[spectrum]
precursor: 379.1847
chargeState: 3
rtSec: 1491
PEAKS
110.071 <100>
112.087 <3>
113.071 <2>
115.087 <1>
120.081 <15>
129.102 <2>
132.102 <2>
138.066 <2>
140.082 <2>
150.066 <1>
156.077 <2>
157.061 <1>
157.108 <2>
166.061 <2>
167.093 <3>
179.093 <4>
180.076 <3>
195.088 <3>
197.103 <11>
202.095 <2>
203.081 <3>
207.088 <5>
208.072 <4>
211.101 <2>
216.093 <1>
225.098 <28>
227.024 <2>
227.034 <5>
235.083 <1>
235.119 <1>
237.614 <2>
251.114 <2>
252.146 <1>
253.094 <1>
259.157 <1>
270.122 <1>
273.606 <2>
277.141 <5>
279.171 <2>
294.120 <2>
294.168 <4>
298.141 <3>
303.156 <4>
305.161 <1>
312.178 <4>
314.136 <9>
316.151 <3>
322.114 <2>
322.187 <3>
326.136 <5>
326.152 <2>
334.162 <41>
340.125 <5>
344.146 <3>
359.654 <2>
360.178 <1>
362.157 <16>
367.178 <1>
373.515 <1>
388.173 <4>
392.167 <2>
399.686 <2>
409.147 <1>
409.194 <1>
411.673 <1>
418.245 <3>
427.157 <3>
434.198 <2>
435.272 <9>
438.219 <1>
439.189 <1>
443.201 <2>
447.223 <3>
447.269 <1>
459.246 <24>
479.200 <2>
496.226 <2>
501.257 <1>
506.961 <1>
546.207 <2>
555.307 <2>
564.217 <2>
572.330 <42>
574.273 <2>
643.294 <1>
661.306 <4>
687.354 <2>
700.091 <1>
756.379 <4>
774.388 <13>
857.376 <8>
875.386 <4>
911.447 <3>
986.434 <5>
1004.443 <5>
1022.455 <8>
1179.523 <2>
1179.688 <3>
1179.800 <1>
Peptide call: HSHSDHRFL (secure, 99%)
Modifications: none
Molecular formula: C49H70N18O14
Calculated monoisotopic mass: 1134.5319 Da
Precursor mass error: +0.3 ppm
Matched intensity: 66%
Bonds covered: 7 of 8
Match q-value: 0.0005
From protein: Cold shock domain-containing protein E1 (CSDE1, O75534)
Precursor neutral mass: 1134.532 Da
Order taken from the database: H1-S2
What each peak is: {"imm. H": 110.07, "imm. R-NH3": 112.09, "imm. F": 120.08, "y1+": 132.10, "a2+": 197.10, "b2-H2O+": 207.09, "b4-H2O++": 216.09, "b2+": 225.10, "int(DH)": 253.09, "b5-H2O++": 273.61, "y2+": 279.17, "int(HR)": 294.17, "int(HSD-H2O)": 322.11, "a3+": 334.16, "int(HSD)": 340.13, "b3-H2O+": 344.15, "b3+": 362.16, "int(DHR)": 409.19, "y3-NH3+": 418.25, "int(SHSD)": 427.16, "y3+": 435.27, "y7-H2O++": 447.22, "int(SDHR)": 496.23, "b5-H2O+": 546.21, "y4-NH3+": 555.31, "b5+": 564.22, "y4+": 572.33, "y5+": 687.35, "y6-H2O+": 756.38, "y6+": 774.39, "b7+": 857.38, "y7+": 911.45, "b8-H2O+": 986.43, "b8+": 1004.44}

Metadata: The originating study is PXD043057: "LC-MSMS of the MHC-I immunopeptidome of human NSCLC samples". Origin (species): Homo sapiens. The sample: material: lung tumor tissue; clinical group: non-small cell lung carcinoma; extract: MHC class I immunoprecipitation (W6/32), eluted peptides. The peptides were analyzed without enzymatic digestion. The peptides were measured on orbitrap.